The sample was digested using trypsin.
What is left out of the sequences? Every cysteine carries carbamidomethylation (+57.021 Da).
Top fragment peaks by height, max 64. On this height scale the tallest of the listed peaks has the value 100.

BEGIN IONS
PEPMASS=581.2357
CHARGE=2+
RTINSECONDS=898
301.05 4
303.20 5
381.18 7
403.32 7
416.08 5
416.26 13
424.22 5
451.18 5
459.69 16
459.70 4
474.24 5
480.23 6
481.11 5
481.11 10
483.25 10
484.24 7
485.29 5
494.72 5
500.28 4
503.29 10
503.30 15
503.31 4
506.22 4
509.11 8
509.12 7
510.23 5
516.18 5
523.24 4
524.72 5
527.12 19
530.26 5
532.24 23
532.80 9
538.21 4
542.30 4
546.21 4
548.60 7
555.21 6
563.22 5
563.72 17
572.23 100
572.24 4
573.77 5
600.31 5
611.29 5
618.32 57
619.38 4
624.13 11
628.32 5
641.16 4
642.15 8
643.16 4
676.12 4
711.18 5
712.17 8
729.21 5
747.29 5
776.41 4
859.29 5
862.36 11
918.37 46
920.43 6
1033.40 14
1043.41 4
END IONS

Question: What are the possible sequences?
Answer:
1. QDGY[Phospho]DSLQR [99%]

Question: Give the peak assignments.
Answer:
| m/z | ion |
|---|---|
| 416.08 | int DGY[Phospho] |
| 416.26 | y3+ |
| 451.18 | y7-NH3++ |
| 459.69 | y7++ |
| 485.29 | y4-H2O+ |
| 503.30 | y4+ |
| 527.12 | b4-NH3+ |
| 532.24 | parent-H3PO4++ |
| 572.23 | parent-H2O++ |
| 600.31 | y5-H2O+ |
| 618.32 | y5+ |
| 641.16 | b5-H2O+ |
| 642.15 | b5-NH3+ |
| 859.29 | b7+ |
| 918.37 | y7+ |
| 1033.40 | y8+ |

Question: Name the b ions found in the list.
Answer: b7.

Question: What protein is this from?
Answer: Cytokine receptor-like factor 3 (CRLF3, Q8IUI8), residues 340 to 348.

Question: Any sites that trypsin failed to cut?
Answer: No.

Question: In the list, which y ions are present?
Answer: y3, y4, y5, y7 and y8.